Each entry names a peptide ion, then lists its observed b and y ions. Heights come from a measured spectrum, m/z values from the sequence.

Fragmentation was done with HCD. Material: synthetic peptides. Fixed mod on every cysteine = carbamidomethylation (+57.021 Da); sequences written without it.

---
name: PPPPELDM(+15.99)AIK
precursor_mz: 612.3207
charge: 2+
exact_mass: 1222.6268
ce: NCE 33
peaks:
- [1126.581, 7, "y10"]
- [1077.529, 4, "b10"]
- [1029.529, 44, "y9"]
- [964.444, 12, "b9"]
- [932.476, 27, "y8"]
- [893.407, 4, "b8"]
- [835.423, 5, "y7"]
- [746.372, 9, "b7"]
- [706.380, 6, "y6"]
- [631.345, 2, "b6"]
- [593.296, 2, "y5"]
- [563.794, 82, "y10 2+"]
- [518.261, 3, "b5"]
- [515.268, 100, "y9 2+"]
- [478.269, 10, "y4"]
- [466.742, 28, "y8 2+"]
- [331.234, 1, "y3"]
- [260.197, 6, "y2"]
- [195.113, 24, "b2"]
- [147.113, 24, "y1"]

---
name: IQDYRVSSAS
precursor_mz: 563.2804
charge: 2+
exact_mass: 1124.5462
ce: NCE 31
peaks:
- [1020.511, 9, "b9"]
- [1012.469, 26, "y9"]
- [949.474, 8, "b8"]
- [884.411, 100, "y8"]
- [862.442, 5, "b7"]
- [775.410, 5, "b6"]
- [769.384, 27, "y7"]
- [676.341, 5, "b5"]
- [606.321, 4, "y6"]
- [357.177, 6, "b3"]
- [242.150, 30, "b2"]
- [177.087, 9, "y2"]
- [106.050, 10, "y1"]

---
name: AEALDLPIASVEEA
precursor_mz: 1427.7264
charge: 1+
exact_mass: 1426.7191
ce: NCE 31
peaks:
- [894.493, 26, "b9"]
- [823.456, 17, "b8"]
- [815.415, 93, "y8"]
- [710.372, 41, "b7"]
- [613.319, 74, "b6"]
- [500.235, 100, "b5"]
- [385.208, 19, "b4"]
- [272.124, 44, "b3"]
- [201.087, 31, "b2"]

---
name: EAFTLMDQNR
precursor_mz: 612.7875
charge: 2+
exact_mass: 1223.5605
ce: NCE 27
peaks:
- [1024.488, 20, "y8"]
- [877.420, 52, "y7"]
- [776.372, 55, "y6"]
- [663.288, 100, "y5"]
- [562.287, 4, "b5"]
- [532.247, 39, "y4"]
- [512.748, 8, "y8 2+"]
- [449.203, 6, "b4"]
- [439.213, 4, "y7 2+"]
- [417.220, 14, "y3"]
- [388.690, 4, "y6 2+"]
- [348.155, 8, "b3"]
- [289.162, 4, "y2"]
- [201.087, 24, "b2"]
- [175.119, 4, "y1"]

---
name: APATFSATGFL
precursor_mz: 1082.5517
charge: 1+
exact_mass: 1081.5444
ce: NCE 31
peaks:
- [1011.515, 12, "y10"]
- [951.457, 27, "b10"]
- [843.425, 8, "y8"]
- [804.389, 42, "b9"]
- [747.367, 33, "b8"]
- [742.377, 11, "y7"]
- [646.320, 59, "b7"]
- [595.309, 10, "y6"]
- [575.282, 89, "b6"]
- [488.250, 64, "b5"]
- [437.239, 20, "y4"]
- [341.182, 100, "b4"]
- [336.192, 9, "y3"]
- [279.170, 20, "y2"]
- [240.134, 44, "b3"]
- [169.097, 66, "b2"]

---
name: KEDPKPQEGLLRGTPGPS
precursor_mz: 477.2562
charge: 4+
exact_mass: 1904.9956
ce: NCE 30
peaks:
- [775.420, 3, "b14 2+"]
- [598.320, 2, "b5"]
- [568.641, 100, "b16 3+"]
- [549.634, 1, "b15 3+"]
- [517.283, 13, "b14 3+"]
- [511.951, 2, "y15 3+"]
- [373.172, 15, "b3"]
- [357.177, 1, "y4"]
- [203.103, 18, "y2"]
- [106.050, 3, "y1"]

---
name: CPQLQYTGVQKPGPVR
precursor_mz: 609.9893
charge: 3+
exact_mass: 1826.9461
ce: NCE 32
peaks:
- [1201.669, 5, "y11"]
- [1175.551, 2, "b10"]
- [1047.493, 4, "b9"]
- [1038.605, 5, "y10"]
- [948.424, 7, "b8"]
- [937.558, 8, "y9"]
- [834.465, 4, "y15 2+"]
- [790.355, 3, "b6"]
- [785.939, 13, "y14 2+"]
- [781.468, 16, "y7"]
- [721.909, 23, "y13 2+"]
- [665.367, 20, "y12 2+"]
- [653.409, 11, "y6"]
- [627.292, 5, "b5"]
- [601.338, 27, "y11 2+"]
- [525.314, 100, "y5"]
- [519.806, 6, "y10 2+"]
- [499.233, 7, "b4"]
- [469.283, 7, "y9 2+"]
- [428.262, 4, "y4"]
- [386.149, 17, "b3"]
- [371.240, 3, "y3"]
- [327.208, 4, "y6 2+"]
- [263.161, 5, "y5 2+"]
- [258.091, 8, "b2"]
- [175.119, 12, "y1"]

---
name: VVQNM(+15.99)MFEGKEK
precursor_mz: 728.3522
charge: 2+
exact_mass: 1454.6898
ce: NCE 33
peaks:
- [1257.560, 50, "y10"]
- [1129.502, 96, "y9"]
- [1015.459, 46, "y8"]
- [868.423, 54, "y7"]
- [737.383, 75, "y6"]
- [678.818, 67, "y11 2+"]
- [629.284, 79, "y10 2+"]
- [590.314, 46, "y5"]
- [588.281, 33, "b5"]
- [565.254, 12, "y9 2+"]
- [508.233, 17, "y8 2+"]
- [461.272, 96, "y4"]
- [441.246, 12, "b4"]
- [404.250, 17, "y3"]
- [327.203, 42, "b3"]
- [276.155, 46, "y2"]
- [199.144, 100, "b2"]
- [147.113, 46, "y1"]

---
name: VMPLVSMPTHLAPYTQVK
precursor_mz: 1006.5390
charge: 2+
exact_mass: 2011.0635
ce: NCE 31
peaks:
- [1781.962, 12, "y16"]
- [1571.825, 16, "y14"]
- [1537.791, 4, "b14"]
- [1472.757, 45, "y13"]
- [1385.725, 17, "y12"]
- [1277.674, 14, "b12"]
- [1254.684, 100, "y11"]
- [1206.637, 7, "b11"]
- [1157.631, 7, "y10"]
- [1093.553, 4, "b10"]
- [1056.584, 13, "y9"]
- [957.005, 7, "y17 2+"]
- [919.525, 18, "y8"]
- [891.485, 71, "y16 2+"]
- [842.958, 3, "y15 2+"]
- [806.441, 43, "y7"]
- [786.416, 16, "y14 2+"]
- [769.399, 3, "b14 2+"]
- [758.394, 3, "b7"]
- [736.882, 14, "y13 2+"]
- [735.404, 80, "y6"]
- [693.366, 6, "y12 2+"]
- [638.351, 2, "y5"]
- [627.846, 12, "y11 2+"]
- [627.353, 12, "b6"]
- [540.321, 7, "b5"]
- [528.795, 4, "y9 2+"]
- [475.287, 10, "y4"]
- [441.253, 25, "b4"]
- [374.240, 7, "y3"]
- [328.169, 18, "b3"]
- [246.181, 14, "y2"]
- [231.116, 22, "b2"]
- [147.113, 12, "y1"]

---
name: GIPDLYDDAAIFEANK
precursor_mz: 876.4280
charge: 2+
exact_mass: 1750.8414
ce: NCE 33
peaks:
- [1581.743, 10, "y14"]
- [1484.690, 23, "y13"]
- [1369.663, 31, "y12"]
- [1256.579, 76, "y11"]
- [1093.516, 83, "y10"]
- [978.489, 44, "y9"]
- [863.462, 32, "y8"]
- [792.425, 40, "y7"]
- [791.375, 24, "y14 2+"]
- [721.388, 42, "y6"]
- [608.304, 100, "y5"]
- [496.277, 4, "b5"]
- [461.235, 85, "y4"]
- [383.193, 17, "b4"]
- [332.193, 57, "y3"]
- [268.166, 4, "b3"]
- [261.156, 42, "y2"]
- [171.113, 7, "b2"]
- [147.113, 22, "y1"]